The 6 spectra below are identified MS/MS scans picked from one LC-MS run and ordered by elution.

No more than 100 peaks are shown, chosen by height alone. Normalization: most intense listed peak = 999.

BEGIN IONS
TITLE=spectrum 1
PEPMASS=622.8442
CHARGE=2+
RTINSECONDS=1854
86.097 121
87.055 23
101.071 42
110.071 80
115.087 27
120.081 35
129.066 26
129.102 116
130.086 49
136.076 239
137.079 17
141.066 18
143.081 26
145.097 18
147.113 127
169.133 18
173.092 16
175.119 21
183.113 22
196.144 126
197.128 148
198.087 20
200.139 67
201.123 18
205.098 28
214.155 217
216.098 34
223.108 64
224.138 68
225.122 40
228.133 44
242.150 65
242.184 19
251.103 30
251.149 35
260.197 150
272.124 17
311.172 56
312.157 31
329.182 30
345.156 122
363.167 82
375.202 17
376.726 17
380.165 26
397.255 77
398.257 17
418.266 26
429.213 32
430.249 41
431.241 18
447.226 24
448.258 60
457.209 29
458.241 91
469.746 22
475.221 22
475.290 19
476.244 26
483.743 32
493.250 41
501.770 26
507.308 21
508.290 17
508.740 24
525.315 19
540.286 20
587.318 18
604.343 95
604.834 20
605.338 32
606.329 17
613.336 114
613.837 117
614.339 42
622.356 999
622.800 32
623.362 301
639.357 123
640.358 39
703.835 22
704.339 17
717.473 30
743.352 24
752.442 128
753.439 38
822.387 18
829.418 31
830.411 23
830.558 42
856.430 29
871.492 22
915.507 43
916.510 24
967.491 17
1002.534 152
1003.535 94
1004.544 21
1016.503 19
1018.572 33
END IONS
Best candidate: QLSYLNQHLK as its M+1 isotope
Confidence in the match: 99%
Peak identities: imm(L/I) 86.097; imm(N) 87.055; a1 101.071; imm(H) 110.071; y1-H2O 129.102; y1-NH3 130.086; imm(Y) 136.076; imm(Y)+i 137.079; y1 147.113; internal-LS-H2O 183.113; internal-LN-CO 200.139; internal-LS 201.123; a2 214.155; internal-SY-CO 223.108; b2-H2O 224.138; b2-NH3 225.122; internal-LN 228.133; b2 242.150; y2-H2O 242.184; internal-SY 251.103; internal-HL 251.149; y2 260.197; b3-H2O 311.172; b3-NH3 312.157; b3 329.182; y6^2 376.726; internal-NQH 380.165; y3 397.255; y3+i 398.257; b4-NH3 475.221; b8-H2O^2 483.743; internal-LNQH 493.250; y8^2 501.770; y4-NH3 508.290; y4 525.315; b9-H2O^2 540.286; b5-H2O 587.318; precursor-H2O^2 613.336; precursor-H2O^2+i 613.837; precursor-H2O^2+2i 614.339; y5 639.357; y5+i 640.358; y6 752.442; y6+i 753.439; b7-H2O 829.418; y7 915.507; y7+i 916.510; y8 1002.534; y8+i 1003.535; y8+2i 1004.544

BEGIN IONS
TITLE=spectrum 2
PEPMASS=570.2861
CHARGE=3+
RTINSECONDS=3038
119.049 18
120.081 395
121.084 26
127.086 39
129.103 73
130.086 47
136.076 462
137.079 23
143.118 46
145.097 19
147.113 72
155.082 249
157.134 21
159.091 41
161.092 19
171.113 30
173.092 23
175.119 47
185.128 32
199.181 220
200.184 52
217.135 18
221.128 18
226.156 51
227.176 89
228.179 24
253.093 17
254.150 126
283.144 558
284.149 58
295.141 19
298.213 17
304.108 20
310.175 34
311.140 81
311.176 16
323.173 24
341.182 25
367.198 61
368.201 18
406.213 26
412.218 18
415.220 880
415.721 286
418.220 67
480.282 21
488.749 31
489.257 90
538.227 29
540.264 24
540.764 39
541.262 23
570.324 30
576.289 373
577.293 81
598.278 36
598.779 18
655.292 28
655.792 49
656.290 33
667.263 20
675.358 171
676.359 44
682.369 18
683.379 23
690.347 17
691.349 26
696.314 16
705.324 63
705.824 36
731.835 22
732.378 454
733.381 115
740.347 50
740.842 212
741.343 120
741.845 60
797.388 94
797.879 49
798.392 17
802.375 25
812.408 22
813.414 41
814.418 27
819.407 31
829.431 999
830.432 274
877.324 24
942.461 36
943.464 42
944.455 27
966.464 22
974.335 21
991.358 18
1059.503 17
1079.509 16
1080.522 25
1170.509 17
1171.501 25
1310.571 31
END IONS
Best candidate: ILAVDDHEMTTLGYK as its M+3 isotope
Confidence in the match: 98%
Peak identities: y1-H2O 129.103; y1-NH3 130.086; imm(Y) 136.076; imm(Y)+i 137.079; y1 147.113; a2 199.181; a2+i 200.184; b2 227.176; b2+i 228.179; b3 298.213; y2 310.175; y2+i 311.176; y3 367.198; y3+i 368.201; y4 480.282; y9^2 540.264; y9^2+i 540.764; y9^2+2i 541.262; y11^2 655.292; y11^2+i 655.792; y11^2+2i 656.290; y12-NH3^2 696.314; y13-NH3^2 731.835; y13^2 740.347; y13^2+i 740.842; y13^2+2i 741.343; y13^2+3i 741.845; y7 813.414; y7+i 814.418; y8 942.461; y8+i 943.464; y9 1079.509; y9+i 1080.522

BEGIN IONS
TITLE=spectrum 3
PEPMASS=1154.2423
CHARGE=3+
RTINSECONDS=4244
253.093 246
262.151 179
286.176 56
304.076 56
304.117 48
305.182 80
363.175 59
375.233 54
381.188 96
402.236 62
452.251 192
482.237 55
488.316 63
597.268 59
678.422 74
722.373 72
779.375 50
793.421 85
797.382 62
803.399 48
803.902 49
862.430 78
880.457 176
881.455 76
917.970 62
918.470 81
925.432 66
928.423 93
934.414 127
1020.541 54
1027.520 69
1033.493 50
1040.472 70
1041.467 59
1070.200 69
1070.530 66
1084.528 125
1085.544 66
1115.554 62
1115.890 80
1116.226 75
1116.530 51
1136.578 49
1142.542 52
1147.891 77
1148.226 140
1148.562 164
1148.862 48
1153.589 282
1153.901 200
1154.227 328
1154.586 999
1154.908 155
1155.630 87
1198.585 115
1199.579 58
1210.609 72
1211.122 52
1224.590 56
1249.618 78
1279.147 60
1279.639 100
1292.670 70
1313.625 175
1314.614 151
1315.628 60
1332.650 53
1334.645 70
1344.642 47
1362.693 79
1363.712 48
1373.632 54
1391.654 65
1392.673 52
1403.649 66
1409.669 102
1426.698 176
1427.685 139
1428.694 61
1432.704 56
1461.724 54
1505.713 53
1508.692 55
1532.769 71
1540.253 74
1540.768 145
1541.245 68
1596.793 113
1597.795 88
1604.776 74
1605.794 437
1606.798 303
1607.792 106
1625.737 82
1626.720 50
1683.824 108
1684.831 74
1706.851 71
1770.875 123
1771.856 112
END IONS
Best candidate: DHKTDSIQDLANATDTKPTDQELEDLIFASK as its M+1 isotope
Confidence in the match: 90%
Peak identities: b2 253.093; y3 305.182; b3-H2O 363.175; b3 381.188; y4 452.251; b4 482.237; b5 597.268; y6 678.422; b7-H2O 779.375; b7 797.382; y14^2 803.399; y14^2+i 803.902; y16^2 917.970; y16^2+i 918.470; b8 925.432; b9 1040.472; b9+i 1041.467; b20^2 1084.528; y30^3 1115.554; y30^3+i 1115.890; y30^3+2i 1116.226; precursor-H2O^3 1147.891; precursor-H2O^3+i 1148.226; precursor-H2O^3+2i 1148.562; precursor^3 1153.901; precursor^3+i 1154.227; y22^2 1210.609; b11 1224.590; y11 1292.670; b25^2 1391.654; b13 1409.669; y28^2 1540.253; b29-H2O^2 1604.776; y14 1605.794; y14+i 1606.798; y14+2i 1607.792; b15 1625.737

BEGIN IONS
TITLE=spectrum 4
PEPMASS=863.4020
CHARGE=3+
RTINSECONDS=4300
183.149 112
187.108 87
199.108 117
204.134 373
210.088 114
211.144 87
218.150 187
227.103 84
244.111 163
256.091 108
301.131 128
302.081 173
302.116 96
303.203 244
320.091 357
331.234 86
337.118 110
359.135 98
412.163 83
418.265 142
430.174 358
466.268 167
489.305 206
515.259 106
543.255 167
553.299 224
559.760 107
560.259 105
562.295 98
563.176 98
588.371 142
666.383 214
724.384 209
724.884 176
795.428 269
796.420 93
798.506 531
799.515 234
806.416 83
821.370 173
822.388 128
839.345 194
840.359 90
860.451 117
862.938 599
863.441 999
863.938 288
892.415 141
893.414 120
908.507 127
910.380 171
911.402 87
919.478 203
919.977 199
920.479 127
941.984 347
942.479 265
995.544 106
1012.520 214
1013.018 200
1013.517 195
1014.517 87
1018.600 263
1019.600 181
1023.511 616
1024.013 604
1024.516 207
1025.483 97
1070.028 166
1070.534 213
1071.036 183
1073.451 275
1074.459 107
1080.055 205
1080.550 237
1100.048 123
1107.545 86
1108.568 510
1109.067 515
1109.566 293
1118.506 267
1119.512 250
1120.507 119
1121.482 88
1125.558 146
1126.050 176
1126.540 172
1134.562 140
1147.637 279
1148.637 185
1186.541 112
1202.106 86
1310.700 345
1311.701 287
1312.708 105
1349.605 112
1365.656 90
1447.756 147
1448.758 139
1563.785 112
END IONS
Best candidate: DGM(ox)QDWINYHYEGYPLVASLAK as its M+2 isotope
Confidence in the match: 98%
Peak identities: y2 218.150; b3-CH4SO 256.091; b3-H2O 302.081; b3 320.091; y3 331.234; y4 418.265; internal-QDW 430.174; y5 489.305; internal-QDWI 543.255; b5 563.176; y6 588.371; y13^2 724.384; y13^2+i 724.884; y8 798.506; y8+i 799.515; y16^2 919.478; y16^2+i 919.977; y16^2+2i 920.479; y17^2 1012.520; y17^2+i 1013.018; y17^2+2i 1013.517; y10 1018.600; y10+i 1019.600; y18^2 1070.028; y18^2+i 1070.534; y18^2+2i 1071.036; y19-NH3^2 1125.558; y11 1147.637; y11+i 1148.637; y12 1310.700; y12+i 1311.701; y12+2i 1312.708; y13 1447.756; y13+i 1448.758

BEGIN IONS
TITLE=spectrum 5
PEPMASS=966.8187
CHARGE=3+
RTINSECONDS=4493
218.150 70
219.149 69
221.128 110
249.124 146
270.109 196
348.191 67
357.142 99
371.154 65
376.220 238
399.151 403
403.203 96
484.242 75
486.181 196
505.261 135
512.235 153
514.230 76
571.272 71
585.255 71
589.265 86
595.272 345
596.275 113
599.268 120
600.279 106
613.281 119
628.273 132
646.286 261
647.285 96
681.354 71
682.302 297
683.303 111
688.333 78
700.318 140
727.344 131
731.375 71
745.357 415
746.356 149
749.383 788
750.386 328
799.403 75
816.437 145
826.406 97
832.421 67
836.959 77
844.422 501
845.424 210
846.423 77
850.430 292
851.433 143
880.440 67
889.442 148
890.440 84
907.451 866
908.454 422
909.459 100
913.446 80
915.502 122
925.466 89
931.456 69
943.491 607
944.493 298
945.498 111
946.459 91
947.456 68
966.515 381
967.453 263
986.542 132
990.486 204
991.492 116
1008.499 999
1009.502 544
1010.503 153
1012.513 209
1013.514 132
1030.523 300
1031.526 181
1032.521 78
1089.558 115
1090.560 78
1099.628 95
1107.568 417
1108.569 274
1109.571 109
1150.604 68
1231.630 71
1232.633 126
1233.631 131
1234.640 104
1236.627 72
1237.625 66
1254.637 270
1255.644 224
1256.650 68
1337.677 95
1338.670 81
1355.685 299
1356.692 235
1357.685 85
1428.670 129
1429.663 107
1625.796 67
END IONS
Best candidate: VGVM(ox)AGDVVVSPGDEITFVTGTPFEGTAK as its M+2 isotope
Confidence in the match: 99%
Peak identities: y2 218.150; internal-TF-CO 221.128; internal-TF 249.124; internal-PGD 270.109; internal-TFV 348.191; internal-SPGD 357.142; y4 376.220; internal-PGDE 399.151; b4 403.203; y5 505.261; internal-PGDEI 512.235; internal-PGDEIT 613.281; b7-H2O 628.273; b7 646.286; b7+i 647.285; b8-CH4SO 681.354; b8-H2O 727.344; y7-H2O 731.375; b8 745.357; b8+i 746.356; y7 749.383; y7+i 750.386; y15^2 799.403; b9-H2O 826.406; y8-H2O 832.421; b9 844.422; b9+i 845.424; b9+2i 846.423; y8 850.430; y8+i 851.433; y9-H2O 889.442; y9-H2O+i 890.440; y9 907.451; y9+i 908.454; y9+2i 909.459; a10 915.502; b10 943.491; b10+i 944.493; b10+2i 945.498; y10-H2O 990.486; y10-H2O+i 991.492; y10 1008.499; y10+i 1009.502; y10+2i 1010.503; b11-H2O 1012.513; b11-H2O+i 1013.514; b11 1030.523; b11+i 1031.526; b11+2i 1032.521; y11-H2O 1089.558; y11-H2O+i 1090.560; y11 1107.568; y11+i 1108.569; y11+2i 1109.571; y12-H2O 1236.627; y12-H2O+i 1237.625; y12 1254.637; y12+i 1255.644; y12+2i 1256.650; y13-H2O 1337.677; y13-H2O+i 1338.670; y13 1355.685; y13+i 1356.692; y13+2i 1357.685; b15 1428.670; b15+i 1429.663

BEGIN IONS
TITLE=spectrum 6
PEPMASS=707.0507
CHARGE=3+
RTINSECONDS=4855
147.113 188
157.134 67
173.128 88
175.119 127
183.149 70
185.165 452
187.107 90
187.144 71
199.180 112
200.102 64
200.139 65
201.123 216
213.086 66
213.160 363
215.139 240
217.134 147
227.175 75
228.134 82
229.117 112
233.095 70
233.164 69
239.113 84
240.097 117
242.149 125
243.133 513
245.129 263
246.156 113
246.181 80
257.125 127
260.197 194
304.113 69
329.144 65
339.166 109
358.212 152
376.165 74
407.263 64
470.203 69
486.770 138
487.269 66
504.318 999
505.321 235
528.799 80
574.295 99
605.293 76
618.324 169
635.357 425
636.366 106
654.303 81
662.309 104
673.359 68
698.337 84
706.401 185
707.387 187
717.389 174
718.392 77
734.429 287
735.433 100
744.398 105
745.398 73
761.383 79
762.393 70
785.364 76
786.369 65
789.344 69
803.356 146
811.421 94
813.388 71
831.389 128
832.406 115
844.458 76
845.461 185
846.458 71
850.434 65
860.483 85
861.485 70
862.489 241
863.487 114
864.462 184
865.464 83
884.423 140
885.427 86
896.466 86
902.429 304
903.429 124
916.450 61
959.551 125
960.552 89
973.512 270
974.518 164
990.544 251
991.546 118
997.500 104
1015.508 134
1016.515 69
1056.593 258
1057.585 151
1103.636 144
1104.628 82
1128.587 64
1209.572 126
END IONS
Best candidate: LVMTEEGAALIQQVMPFIK as its M+1 isotope
Confidence in the match: 99%
Peak identities: y1 147.113; a2 185.165; internal-LI-CO 199.180; internal-GAA 200.102; internal-QV-CO 200.139; b2 213.160; internal-PF-CO 217.134; internal-LI 227.175; internal-QV 228.134; internal-MT 233.095; internal-IQ 242.149; internal-PF 245.129; internal-QQ 257.125; y2 260.197; internal-EGAA 329.144; internal-PFI 358.212; y3 407.263; y4 504.318; y4+i 505.321; b5 574.295; y5-NH3 618.324; y5 635.357; y6-NH3 717.389; y6-NH3+i 718.392; y6 734.429; y6+i 735.433; b8-H2O 813.388; b8 831.389; y7-NH3 845.461; y7-NH3+i 846.458; y7 862.489; y7+i 863.487; b9-H2O 884.423; b9-H2O+i 885.427; b9 902.429; b9+i 903.429; y8-NH3 973.512; y8-NH3+i 974.518; y8 990.544; y8+i 991.546; b10-H2O 997.500; b10 1015.508; b10+i 1016.515; y9 1103.636; b11 1128.587

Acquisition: Sample source (organism): Maribacter sp. MAR_2009_72. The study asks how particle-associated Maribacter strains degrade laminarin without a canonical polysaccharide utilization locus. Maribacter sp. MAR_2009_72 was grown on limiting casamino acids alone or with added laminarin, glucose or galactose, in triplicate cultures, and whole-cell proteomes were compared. Sample conditions: strain: MAR_2009_72 (DSM 29384); material: cells; medium: HaHa_100V with 0.3 g/L casamino acids; treatment: galactose; dose: 2 g/L; time: harvest at OD600 0.25. The sample was digested using trypsin. Data were collected with HCD fragmentation on Q Exactive HF.